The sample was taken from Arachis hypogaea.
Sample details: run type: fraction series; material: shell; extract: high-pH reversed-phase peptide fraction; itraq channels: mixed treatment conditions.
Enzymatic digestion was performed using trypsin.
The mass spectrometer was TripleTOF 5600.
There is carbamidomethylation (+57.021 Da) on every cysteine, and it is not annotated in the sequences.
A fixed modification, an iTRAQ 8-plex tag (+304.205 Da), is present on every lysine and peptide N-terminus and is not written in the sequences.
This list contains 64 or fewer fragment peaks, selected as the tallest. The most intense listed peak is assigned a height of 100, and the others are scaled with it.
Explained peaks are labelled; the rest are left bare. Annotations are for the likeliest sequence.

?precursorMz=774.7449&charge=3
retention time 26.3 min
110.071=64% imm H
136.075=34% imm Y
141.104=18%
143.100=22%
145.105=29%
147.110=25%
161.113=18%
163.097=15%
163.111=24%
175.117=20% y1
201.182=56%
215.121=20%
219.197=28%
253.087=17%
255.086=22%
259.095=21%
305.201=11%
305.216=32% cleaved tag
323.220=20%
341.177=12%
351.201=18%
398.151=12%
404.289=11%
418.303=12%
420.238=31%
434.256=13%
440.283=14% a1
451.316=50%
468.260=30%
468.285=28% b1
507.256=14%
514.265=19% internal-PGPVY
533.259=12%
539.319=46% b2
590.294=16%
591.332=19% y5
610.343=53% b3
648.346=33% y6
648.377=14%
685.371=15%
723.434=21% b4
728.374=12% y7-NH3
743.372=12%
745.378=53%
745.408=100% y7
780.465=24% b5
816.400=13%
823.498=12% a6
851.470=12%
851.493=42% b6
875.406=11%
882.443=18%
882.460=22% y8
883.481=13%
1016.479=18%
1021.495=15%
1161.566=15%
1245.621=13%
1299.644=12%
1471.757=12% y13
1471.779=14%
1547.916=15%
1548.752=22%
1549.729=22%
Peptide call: YAALGAPTLYDHPGPVYGR - firm, 99%
Modified residues: only the fixed ones | Chemical formula: C101[13C]7H160N27[15N]O29 | Monoisotopic mass: 2321.2111 Da | Precursor error: +0.8 ppm | Share of listed intensity explained: 41% | Bonds covered: 11 of 18 | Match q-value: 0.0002 | Order not shown by the fragments: P7-D11, P15-G18